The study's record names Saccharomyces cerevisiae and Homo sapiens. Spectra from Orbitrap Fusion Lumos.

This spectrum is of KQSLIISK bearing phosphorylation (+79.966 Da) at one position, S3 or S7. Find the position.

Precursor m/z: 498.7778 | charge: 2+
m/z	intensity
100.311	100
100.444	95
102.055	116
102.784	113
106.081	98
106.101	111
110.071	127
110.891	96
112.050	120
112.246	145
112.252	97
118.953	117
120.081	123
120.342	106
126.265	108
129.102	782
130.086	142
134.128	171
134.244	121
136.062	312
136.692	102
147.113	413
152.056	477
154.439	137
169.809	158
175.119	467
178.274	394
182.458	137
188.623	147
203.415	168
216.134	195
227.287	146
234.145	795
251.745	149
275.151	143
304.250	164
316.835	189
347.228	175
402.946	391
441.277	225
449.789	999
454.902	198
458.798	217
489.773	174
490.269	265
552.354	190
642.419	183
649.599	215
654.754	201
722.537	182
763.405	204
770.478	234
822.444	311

Result: site S3, KQS[+79.9663]LIISK. y2 at 234.145, y3 at 347.228 and b6 at 763.405 can be explained by S3 but not by S7.

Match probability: 99%
Fragment annotation: 129.102 -> y1-H2O | 130.086 -> y1-NH3 | 147.113 -> y1 | 216.134 -> y2-H2O | 234.145 -> y2 | 347.228 -> y3 | 449.789 -> precursor-H3PO4 2+ | 489.773 -> precursor-H2O 2+ | 490.269 -> precursor-NH3 2+ | 552.354 -> b5-H3PO4 | 642.419 -> y6-H3PO4 | 763.405 -> b6 | 770.478 -> y7-H3PO4